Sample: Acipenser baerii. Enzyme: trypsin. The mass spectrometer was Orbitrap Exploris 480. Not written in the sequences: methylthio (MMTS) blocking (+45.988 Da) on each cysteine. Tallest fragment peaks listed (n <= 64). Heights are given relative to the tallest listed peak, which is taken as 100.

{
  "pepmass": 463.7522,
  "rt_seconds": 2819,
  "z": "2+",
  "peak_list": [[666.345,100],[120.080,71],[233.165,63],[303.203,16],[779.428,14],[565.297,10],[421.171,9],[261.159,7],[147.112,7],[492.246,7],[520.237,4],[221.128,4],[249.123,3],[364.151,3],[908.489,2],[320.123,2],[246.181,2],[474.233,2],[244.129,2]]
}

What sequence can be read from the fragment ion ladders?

The precursor appears at m/z 463.7522 with charge 2+; its neutral mass is 925.490 Da.

y ladder, read from the C-terminal end, beginning with water plus a proton (19.018):
y1 147.112: +128.094 = K
y2 246.181: +99.069 = V
y3 303.203: +57.022 = G
y5 565.297: +262.094 = a gap consistent with C(+45.99) + L/I, or D + F, or M + M
y6 666.345: +101.048 = T
y7 779.428: +113.083 = L/I
Remainder from the last y ion to MH+: 147.07 = F

Putting the steps together: FLT<262.094>GVK. This is not a full sequence. Leu and Ile weigh the same, so both are written L.

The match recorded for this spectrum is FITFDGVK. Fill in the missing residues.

FD weighs 262.095, for the gap of 262.094.
The whole peptide comes to 925.491 Da, against 925.490 measured.

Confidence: 0.99
Identified fragments: F immonium 120.08, y1 147.11, internal-TF-CO 221.13, a2 233.17, y2 246.18, internal-TF 249.12, b2 261.16, y3 303.20, internal-FDG 320.12, internal-TFD 364.15, internal-TFDG 421.17, y5 565.30, y6 666.35, y7 779.43